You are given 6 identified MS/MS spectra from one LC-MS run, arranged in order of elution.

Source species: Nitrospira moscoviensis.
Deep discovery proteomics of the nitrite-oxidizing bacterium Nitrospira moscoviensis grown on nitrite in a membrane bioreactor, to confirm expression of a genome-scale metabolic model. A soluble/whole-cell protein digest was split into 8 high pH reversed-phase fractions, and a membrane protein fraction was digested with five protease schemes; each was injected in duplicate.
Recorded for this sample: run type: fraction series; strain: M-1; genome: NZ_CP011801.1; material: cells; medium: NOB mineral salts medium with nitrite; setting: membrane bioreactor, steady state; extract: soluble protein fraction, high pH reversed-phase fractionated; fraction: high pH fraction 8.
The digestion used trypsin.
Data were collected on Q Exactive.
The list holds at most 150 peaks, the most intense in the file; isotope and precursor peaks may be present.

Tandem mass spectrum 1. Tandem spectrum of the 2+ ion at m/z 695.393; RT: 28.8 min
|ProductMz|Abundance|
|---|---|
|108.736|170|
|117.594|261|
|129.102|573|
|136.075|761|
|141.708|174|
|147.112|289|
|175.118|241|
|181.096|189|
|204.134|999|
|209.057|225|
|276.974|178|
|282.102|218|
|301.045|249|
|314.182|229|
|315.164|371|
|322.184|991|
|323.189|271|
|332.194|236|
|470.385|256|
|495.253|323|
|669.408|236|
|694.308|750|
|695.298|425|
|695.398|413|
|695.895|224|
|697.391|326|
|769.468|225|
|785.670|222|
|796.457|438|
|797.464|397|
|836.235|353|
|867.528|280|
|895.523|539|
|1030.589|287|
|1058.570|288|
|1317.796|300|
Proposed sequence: VIRDNVVVYQGK [confident, 99%]
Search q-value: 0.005
Species: Nitrospira moscoviensis
Labelled peaks:
| m/z | ion |
|---|---|
| 147.112 | y1+ |
| 204.134 | y2+ |
| 332.194 | y3+ |
| 495.253 | y4+ |
| 697.391 | b6+ |
| 796.457 | b7+ |
| 895.523 | b8+ |
| 129.102 | y1-H2O+ |
| 314.182 | y3-H2O+ |
| 315.164 | y3-NH3+ |
| 136.075 | imm(Y) |
| 797.464 | b7+ isotope |

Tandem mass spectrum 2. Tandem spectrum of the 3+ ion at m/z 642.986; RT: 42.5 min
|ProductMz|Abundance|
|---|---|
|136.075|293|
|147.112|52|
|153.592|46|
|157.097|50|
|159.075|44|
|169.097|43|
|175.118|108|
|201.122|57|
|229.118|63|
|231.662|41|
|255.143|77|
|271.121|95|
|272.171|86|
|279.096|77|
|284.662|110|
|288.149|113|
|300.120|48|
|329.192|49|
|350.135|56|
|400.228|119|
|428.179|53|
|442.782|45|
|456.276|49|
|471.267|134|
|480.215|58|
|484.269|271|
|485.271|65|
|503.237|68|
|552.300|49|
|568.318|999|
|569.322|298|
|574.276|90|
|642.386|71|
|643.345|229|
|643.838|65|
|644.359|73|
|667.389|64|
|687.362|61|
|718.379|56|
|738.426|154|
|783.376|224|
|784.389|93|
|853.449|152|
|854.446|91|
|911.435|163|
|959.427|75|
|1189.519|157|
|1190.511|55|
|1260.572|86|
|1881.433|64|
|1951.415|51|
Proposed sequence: MRPVPSDQYDAVPAAGPR [confident, 99%]
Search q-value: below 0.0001
Species: Nitrospira moscoviensis
Labelled peaks:
| m/z | ion |
|---|---|
| 175.118 | y1+ |
| 272.171 | y2+ |
| 329.192 | y3+ |
| 400.228 | y4+ |
| 471.267 | y5+ |
| 568.318 | y6+ |
| 284.662 | y6++ |
| 667.389 | y7+ |
| 738.426 | y8+ |
| 853.449 | y9+ |
| 288.149 | b2+ |
| 484.269 | b4+ |
| 783.376 | b7+ |
| 911.435 | b8+ |
| 1189.519 | b10+ |
| 1260.572 | b11+ |
| 255.143 | y2-NH3+ |
| 271.121 | b2-NH3+ |
| 456.276 | a4+ |
| 169.097 | int. PA |
| 279.096 | int. YD |
| 300.120 | int. PSD |
| 350.135 | int. YDA |
| 428.179 | int. PSDQ |
| 136.075 | imm(Y) |
| 485.271 | b4+ isotope |
| 569.322 | y6+ isotope |
| 854.446 | y9+ isotope |

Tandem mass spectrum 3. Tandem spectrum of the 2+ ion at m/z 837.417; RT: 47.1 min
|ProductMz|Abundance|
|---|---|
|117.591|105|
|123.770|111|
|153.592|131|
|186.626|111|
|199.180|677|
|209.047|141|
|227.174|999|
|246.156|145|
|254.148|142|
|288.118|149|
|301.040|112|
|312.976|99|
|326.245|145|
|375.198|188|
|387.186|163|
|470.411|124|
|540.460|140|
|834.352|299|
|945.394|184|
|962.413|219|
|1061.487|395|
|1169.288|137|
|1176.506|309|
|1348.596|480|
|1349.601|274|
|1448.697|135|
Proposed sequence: ILVTADVQNTEDEAR [confident, 99%]
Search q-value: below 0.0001
Species: Nitrospira moscoviensis
Labelled peaks:
| m/z | ion |
|---|---|
| 246.156 | y2+ |
| 375.198 | y3+ |
| 834.352 | y7+ |
| 962.413 | y8+ |
| 1061.487 | y9+ |
| 1176.506 | y10+ |
| 1348.596 | y12+ |
| 227.174 | b2+ |
| 326.245 | b3+ |
| 945.394 | y8-NH3+ |
| 199.180 | a2+ |
| 288.118 | int. TAD |
| 387.186 | int. VTAD |
| 1349.601 | y12+ isotope |

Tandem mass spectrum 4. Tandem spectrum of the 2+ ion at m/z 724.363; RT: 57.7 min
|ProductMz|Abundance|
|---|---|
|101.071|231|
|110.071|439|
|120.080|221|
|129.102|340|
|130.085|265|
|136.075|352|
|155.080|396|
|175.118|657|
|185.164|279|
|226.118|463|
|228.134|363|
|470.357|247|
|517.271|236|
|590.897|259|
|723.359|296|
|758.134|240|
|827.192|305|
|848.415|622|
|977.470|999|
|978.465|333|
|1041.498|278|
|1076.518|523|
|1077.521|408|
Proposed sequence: GSVQVESLMNVER [fairly confident, 90%]
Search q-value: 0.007
Species: Nitrospira moscoviensis
Labelled peaks:
| m/z | ion |
|---|---|
| 175.118 | y1+ |
| 517.271 | y4+ |
| 848.415 | y7+ |
| 977.470 | y8+ |
| 226.118 | b3-H2O+ |
| 101.071 | imm(Q) |
| 978.465 | y8+ isotope |

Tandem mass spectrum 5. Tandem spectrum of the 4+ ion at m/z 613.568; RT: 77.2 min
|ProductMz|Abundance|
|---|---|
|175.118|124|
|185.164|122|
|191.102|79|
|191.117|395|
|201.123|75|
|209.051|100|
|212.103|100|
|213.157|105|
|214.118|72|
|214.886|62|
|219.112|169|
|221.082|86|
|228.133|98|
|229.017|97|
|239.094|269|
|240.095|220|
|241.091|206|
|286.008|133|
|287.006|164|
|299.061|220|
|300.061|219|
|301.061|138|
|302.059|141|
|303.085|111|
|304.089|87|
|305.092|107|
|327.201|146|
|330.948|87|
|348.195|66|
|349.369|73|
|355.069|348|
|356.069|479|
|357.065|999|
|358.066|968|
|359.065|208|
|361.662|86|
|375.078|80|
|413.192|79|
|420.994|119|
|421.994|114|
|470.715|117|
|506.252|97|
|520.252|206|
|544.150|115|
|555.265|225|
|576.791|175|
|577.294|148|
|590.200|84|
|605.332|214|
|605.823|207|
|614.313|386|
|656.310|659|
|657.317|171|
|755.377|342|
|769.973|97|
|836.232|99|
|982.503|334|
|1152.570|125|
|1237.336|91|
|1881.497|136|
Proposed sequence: FAPNTGNHTAFVLVNLVTGHEGR [fairly confident, 90%]
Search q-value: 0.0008
Species: Nitrospira moscoviensis
Labelled peaks:
| m/z | ion |
|---|---|
| 175.118 | y1+ |
| 555.265 | y5+ |
| 656.310 | y6+ |
| 755.377 | y7+ |
| 982.503 | y9+ |
| 219.112 | b2+ |
| 470.715 | b9++ |
| 191.117 | a2+ |
| 327.201 | int. LVN |
| 657.317 | y6+ isotope |

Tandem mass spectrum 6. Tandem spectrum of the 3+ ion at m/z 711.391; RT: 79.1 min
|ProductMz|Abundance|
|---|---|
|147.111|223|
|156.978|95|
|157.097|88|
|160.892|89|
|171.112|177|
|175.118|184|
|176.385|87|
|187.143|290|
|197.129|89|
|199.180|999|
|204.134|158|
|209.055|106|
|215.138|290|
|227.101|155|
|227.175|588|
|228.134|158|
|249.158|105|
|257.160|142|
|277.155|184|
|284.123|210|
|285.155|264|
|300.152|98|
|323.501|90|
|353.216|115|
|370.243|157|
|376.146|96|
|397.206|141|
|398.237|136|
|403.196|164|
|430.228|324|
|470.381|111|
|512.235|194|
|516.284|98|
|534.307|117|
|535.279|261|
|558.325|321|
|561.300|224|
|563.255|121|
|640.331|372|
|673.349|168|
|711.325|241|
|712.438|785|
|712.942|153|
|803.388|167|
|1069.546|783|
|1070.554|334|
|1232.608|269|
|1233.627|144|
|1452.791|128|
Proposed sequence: LLIGGGIYLYPGEIDKPEGK [fairly confident, 90%]
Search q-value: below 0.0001
Species: Nitrospira moscoviensis
Labelled peaks:
| m/z | ion |
|---|---|
| 147.111 | y1+ |
| 204.134 | y2+ |
| 430.228 | y4+ |
| 558.325 | y5+ |
| 673.349 | y6+ |
| 1069.546 | y10+ |
| 535.279 | y10++ |
| 1232.608 | y11+ |
| 227.175 | b2+ |
| 199.180 | a2+ |
| 171.112 | int. IG |
| 227.101 | int. PE |
| 228.134 | int. IGG |
| 249.158 | int. IY-CO |
| 277.155 | int. IY |
| 284.123 | int. PGE |
| 285.155 | int. IGGG |
| 300.152 | int. GEI |
| 397.206 | int. PGEI |
| 512.235 | int. PGEID |
| 640.331 | int. PGEIDK |
| 1070.554 | y10+ isotope |